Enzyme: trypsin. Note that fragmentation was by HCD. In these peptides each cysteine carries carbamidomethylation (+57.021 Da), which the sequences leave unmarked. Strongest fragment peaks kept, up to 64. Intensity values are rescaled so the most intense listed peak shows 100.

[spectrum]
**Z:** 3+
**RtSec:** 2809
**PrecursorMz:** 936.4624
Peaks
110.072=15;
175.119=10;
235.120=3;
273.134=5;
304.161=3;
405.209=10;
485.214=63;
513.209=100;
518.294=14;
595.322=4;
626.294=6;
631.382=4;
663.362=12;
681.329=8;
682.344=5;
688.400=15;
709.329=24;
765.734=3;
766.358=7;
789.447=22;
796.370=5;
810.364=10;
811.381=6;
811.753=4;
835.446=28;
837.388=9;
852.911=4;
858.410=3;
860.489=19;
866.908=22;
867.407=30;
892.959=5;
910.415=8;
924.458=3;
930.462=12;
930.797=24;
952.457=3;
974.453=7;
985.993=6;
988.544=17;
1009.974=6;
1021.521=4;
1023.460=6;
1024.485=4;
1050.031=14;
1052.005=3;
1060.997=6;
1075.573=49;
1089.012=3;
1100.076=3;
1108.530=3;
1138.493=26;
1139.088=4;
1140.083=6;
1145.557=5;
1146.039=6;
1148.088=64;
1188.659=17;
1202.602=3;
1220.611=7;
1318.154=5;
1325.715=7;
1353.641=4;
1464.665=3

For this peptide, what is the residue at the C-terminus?
Residue: arginine (R).

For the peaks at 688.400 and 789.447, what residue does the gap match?
Difference 101.047, in line with threonine (T) (residue mass 101.048).

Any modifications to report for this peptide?
Affirmative: cyclisation to pyroglutamate on the N-terminus.

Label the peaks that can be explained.
175.119 = y1, 304.161 = y2, 405.209 = y3, 518.294 = y4, 631.382 = y5, 688.400 = y6, 789.447 = y7, 860.489 = y8, 988.544 = y9, 1075.573 = y10, 1188.659 = y11, 1325.715 = y12, 663.362 = y12^2, 835.446 = y15^2, 892.959 = y16^2, 985.993 = y17^2, 1021.521 = y18^2, 1050.031 = y19^2, 1148.088 = y21^2, 513.209 = b4, 709.329 = b6, 766.358 = b7, 837.388 = b8, 1023.460 = b9, 1138.493 = b10, 810.364 = b14^2, 866.908 = b15^2, 910.415 = b16^2, 974.453 = b17^2, 1009.974 = b18^2, 1089.012 = b20^2, 1145.557 = b21^2, 1139.088 = y21-18^2, 1464.665 = b13-18, 485.214 = a4, 930.462 = parent-18^3, 930.797 = parent-17^3, 235.120 = internal HP, 626.294 = internal PVGAWD, 110.072 = imm. H, 867.407 = b15^2 13C

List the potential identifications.
[Gln->pyro-Glu]-QTYHPVGAWDSKEHLSQATGILTER (confidence 99%)

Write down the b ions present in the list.
b4, b6, b7, b8, b9, b10, b14, b15, b16, b17, b18, b20 and b21.

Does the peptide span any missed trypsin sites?
Uncut after K12; total 1.